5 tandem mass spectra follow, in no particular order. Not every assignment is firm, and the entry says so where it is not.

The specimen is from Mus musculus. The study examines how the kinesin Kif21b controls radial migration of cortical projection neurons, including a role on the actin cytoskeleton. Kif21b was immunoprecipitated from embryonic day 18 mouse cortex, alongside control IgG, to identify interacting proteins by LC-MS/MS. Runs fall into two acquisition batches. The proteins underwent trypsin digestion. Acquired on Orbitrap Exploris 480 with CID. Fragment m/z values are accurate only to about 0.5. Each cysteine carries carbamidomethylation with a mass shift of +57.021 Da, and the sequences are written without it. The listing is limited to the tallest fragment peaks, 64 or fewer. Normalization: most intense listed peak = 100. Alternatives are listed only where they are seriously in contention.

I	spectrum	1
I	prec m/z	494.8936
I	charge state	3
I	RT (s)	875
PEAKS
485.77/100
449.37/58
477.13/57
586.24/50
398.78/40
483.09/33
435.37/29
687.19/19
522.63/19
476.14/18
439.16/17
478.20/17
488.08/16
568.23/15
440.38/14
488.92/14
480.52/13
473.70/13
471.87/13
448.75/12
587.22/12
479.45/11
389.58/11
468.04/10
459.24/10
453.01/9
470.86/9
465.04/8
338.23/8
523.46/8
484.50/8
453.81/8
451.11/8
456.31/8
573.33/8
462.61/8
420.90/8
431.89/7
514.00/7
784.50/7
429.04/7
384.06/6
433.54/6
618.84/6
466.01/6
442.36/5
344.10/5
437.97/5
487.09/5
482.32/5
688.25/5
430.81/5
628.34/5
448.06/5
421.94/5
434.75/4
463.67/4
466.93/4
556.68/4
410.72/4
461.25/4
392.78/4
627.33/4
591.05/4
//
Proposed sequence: RQN[+0.9840]GDDPLM[+15.9949]TYR
ID confidence: 0.85
Lower-ranked matches: RQ[+0.9840]NGDDPLM[+15.9949]TYR (0.15)
These differ only in where the modification sits.
Calculated monoisotopic mass: 1481.6569 Da | From protein: Prelamin-A/C (Lmna, P48678) | Taxon: Mus musculus
Fragment assignments under the best match: {"449.37": "b8²⁺", "586.24": "y4", "398.78": "y6²⁺", "687.19": "b6", "522.63": "b9²⁺", "439.16": "y3", "568.23": "y4-H2O", "587.22": "y4 isotope", "338.23": "y2", "456.31": "y7²⁺", "344.10": "b6²⁺", "688.25": "b6 isotope"}

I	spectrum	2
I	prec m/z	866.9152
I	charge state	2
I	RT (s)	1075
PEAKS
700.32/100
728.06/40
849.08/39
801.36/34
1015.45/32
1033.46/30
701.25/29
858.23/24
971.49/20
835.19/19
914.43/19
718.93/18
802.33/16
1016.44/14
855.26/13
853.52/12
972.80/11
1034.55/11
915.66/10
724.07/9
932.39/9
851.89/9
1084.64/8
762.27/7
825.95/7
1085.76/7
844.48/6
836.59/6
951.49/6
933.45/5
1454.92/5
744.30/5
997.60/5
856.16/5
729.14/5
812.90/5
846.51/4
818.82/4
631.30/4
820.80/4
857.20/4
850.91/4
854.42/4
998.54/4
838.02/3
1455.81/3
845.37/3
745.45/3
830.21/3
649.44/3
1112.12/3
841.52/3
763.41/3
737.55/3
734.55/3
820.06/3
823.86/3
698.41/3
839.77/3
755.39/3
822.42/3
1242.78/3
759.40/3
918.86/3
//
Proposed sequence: M[+15.9949]MPDGTLGLTPPTTER
ID confidence: 0.50
Lower-ranked matches: MM[+15.9949]PDGTLGLTPPTTER (0.40)
These differ only in where the modification sits.
From protein: Non-POU domain-containing octamer-binding protein (Nono, Q99K48) | Taxon: Mus musculus
Fragment assignments under the best match: {"700.32": "y6", "728.06": "y14²⁺", "801.36": "y7", "1015.45": "b10-H2O", "1033.46": "b10", "701.25": "y6 isotope", "971.49": "y9", "914.43": "y8", "718.93": "y14-H2O²⁺", "802.33": "y7 isotope", "1016.44": "b10-H2O isotope", "1034.55": "b10 isotope", "932.39": "b9", "1084.64": "y10", "762.27": "b7", "1085.76": "y10 isotope", "933.45": "b9 isotope", "744.30": "b7-H2O", "631.30": "b6-H2O", "763.41": "b7 isotope", "1242.78": "y12"}

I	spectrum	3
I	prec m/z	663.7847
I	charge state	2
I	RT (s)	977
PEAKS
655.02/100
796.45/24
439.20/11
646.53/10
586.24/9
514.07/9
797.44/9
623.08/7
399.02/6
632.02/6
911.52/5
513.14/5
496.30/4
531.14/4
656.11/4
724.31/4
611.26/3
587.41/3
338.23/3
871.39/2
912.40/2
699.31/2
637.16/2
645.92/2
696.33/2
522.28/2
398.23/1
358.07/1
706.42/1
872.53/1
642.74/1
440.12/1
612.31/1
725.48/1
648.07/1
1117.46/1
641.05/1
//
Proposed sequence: QN[+0.9840]GDDPLM[+15.9949]TYR
ID confidence: 0.90
Calculated monoisotopic mass: 1325.5558 Da | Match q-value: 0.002 | From protein: Prelamin-A/C (Lmna, P48678) | Taxon: Mus musculus
Fragment assignments: {"655.02": "precursor-H2O²⁺", "796.45": "y6", "439.20": "y3", "586.24": "y4", "514.07": "b5-NH3", "797.44": "y6 isotope", "399.02": "b4-NH3", "911.52": "y7", "513.14": "b5-H2O", "531.14": "b5", "724.31": "b7-NH3", "611.26": "b6-NH3", "587.41": "y4 isotope", "338.23": "y2", "871.39": "b8-NH3", "912.40": "y7 isotope", "699.31": "y5", "872.53": "b8-NH3 isotope", "440.12": "y3 isotope", "612.31": "b6-NH3 isotope", "725.48": "b7-NH3 isotope"}

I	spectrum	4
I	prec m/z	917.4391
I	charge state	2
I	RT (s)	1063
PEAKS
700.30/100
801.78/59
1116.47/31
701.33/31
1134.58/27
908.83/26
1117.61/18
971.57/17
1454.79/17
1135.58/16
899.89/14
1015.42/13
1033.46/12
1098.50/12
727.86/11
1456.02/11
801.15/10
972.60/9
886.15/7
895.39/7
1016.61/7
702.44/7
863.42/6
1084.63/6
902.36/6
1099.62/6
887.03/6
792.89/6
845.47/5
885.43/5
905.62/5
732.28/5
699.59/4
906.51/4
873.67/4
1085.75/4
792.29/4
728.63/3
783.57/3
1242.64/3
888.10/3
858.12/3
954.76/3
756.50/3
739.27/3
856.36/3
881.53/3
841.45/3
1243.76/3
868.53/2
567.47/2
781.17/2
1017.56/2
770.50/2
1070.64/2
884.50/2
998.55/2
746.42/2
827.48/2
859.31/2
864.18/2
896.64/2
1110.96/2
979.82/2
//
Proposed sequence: TMM[+15.9949]PDGTLGLTPPTTER
ID confidence: 0.45
Lower-ranked matches: TM[+15.9949]MPDGTLGLTPPTTER (0.45)
These differ only in where the modification sits.
From protein: Non-POU domain-containing octamer-binding protein (Nono, Q99K48) | Taxon: Mus musculus
Fragment assignments under the best match: {"700.30": "y6", "801.78": "y15²⁺", "1116.47": "b11-H2O", "701.33": "y6 isotope", "1134.58": "b11", "1117.61": "b11-H2O isotope", "971.57": "y9", "1454.79": "y14", "1135.58": "b11 isotope", "1015.42": "b10-H2O", "1033.46": "b10", "727.86": "y14²⁺", "972.60": "y9 isotope", "1016.61": "b10-H2O isotope", "863.42": "b8", "1084.63": "y10", "902.36": "b9-H2O", "845.47": "b8-H2O", "732.28": "b7-H2O", "1085.75": "y10 isotope", "1242.64": "y12", "1243.76": "y12 isotope"}

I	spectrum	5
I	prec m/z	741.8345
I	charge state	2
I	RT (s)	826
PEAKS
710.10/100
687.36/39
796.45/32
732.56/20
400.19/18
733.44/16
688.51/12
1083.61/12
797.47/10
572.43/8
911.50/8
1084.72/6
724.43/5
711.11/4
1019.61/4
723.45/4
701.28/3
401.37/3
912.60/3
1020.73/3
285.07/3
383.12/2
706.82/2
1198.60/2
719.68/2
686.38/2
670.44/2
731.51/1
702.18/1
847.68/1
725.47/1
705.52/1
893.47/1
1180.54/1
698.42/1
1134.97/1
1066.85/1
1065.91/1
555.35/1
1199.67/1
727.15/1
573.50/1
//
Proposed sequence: RQN[+0.9840]GDDPLM[+15.9949]TYR
ID confidence: 0.80
Fragment assignments: {"687.36": "b6", "796.45": "y6", "732.56": "precursor-H2O²⁺", "400.19": "b3", "688.51": "b6 isotope", "1083.61": "y9", "797.47": "y6 isotope", "572.43": "b5", "911.50": "y7", "1084.72": "y9 isotope", "401.37": "b3 isotope", "912.60": "y7 isotope", "383.12": "b3-NH3", "573.50": "b5 isotope"}